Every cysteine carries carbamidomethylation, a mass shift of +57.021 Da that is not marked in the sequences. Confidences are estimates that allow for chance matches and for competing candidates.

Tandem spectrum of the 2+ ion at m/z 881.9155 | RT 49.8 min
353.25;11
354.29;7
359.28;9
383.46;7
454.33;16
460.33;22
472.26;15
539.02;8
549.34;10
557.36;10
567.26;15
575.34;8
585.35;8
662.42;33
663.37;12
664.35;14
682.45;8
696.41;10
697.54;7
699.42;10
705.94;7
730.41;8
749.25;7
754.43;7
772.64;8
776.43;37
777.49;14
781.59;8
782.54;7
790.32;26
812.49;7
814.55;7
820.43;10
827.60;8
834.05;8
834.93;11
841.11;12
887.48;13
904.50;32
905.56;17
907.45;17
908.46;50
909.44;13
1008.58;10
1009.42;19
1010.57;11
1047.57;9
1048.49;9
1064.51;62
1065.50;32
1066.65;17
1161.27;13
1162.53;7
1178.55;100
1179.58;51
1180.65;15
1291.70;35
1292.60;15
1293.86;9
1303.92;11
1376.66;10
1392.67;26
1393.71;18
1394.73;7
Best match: PSWTLNCQNSDTLAR
Confidence: very high
Mods: only the fixed ones
Chemical formula: C73H115N23O26S
Monoisotopic mass: 1761.8104 Da
Backbone bonds with an ion: 10 of 14
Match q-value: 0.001
Cleavage: one end was not made by the enzyme
Order not shown by the fragments: P1-W3, L13-R15
Peaks accounted for: y10 = 1178.55 | y9 = 1064.51 | y10 isotope = 1179.58 | y7 = 776.43 | y11 = 1291.70 | y6 = 662.42 | y8 = 904.50 | y9 isotope = 1065.50 | y12 = 1392.67 | y4 = 460.33 | y12 isotope = 1393.71 | y8 isotope = 905.56 | b4-H2O = 454.33 | y11 isotope = 1292.60 | b4 = 472.26 | b5-H2O = 567.26 | y7 isotope = 777.49 | y8-NH3 = 887.48 | y6 isotope = 663.37 | b3-H2O = 353.25 | a12 = 1376.66 | a5 or y5-H2O = 557.36 | b6 = 699.42 | y3 = 359.28 | b6-NH3 = 682.45 | b5 = 585.35 | y5 = 575.34

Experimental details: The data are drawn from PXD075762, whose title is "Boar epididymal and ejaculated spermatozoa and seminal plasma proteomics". The sample was taken from Sus scrofa domesticus. SDS protein extraction, SDS-PAGE (4-20%) cut into 20 bands, in-gel digestion, C18 zip-tip cleanup; nanoLC (PepMap C18 50 cm, 90 min gradient) on LTQ Orbitrap Velos, positive DDA top-20 CID. Sample details: strain: Pietrain; material: ejaculated spermatozoa; health: mature fertile; fraction: gel band 18; extract: SDS extraction, SDS-PAGE in-gel tryptic digest. The peptides result from digestion with trypsin. MS2 spectra: CID, acquired on LTQ Orbitrap Velos. Fragment tolerance: 0.5 m/z.